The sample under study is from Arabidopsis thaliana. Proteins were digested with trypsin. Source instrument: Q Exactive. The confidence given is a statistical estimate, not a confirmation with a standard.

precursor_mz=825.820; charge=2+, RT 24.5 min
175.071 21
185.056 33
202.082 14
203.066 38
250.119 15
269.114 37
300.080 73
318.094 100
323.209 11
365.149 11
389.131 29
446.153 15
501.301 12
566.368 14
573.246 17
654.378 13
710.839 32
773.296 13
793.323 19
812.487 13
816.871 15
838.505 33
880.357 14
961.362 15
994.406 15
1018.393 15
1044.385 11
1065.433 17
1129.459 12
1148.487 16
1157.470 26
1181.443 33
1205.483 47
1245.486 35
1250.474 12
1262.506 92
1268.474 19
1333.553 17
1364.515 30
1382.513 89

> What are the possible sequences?
1. DSDAGGSSFHGYSNYS - secure

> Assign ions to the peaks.
175.071 is a2, 185.056 is b2-H2O, 202.082 is int SN, 203.066 is b2, 269.114 is y2, 300.080 is b3-H2O, 318.094 is b3, 365.149 is y3-H2O, 389.131 is b4, 446.153 is b5, 773.296 is b15^2, 961.362 is b10, 1018.393 is b11, 1181.443 is b12, 1205.483 is y11, 1245.486 is y12-NH3, 1250.474 is b13-H2O, 1262.506 is y12, 1268.474 is b13, 1333.553 is y13, 1364.515 is b14-H2O, 1382.513 is b14

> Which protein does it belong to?
UBP1-associated proteins 1A (UBA1A, Q9SHZ6), residues 328 to 343 (shared; other genes: 2).

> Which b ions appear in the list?
b2, b3, b4, b5, b10, b11, b12, b13, b14 and b15.

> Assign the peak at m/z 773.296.
m/z 773.296 is b15^2: the first 15 residues (DSDAGGSSFHGYSNY), charge 2+.

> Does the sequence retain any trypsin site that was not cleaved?
There are none.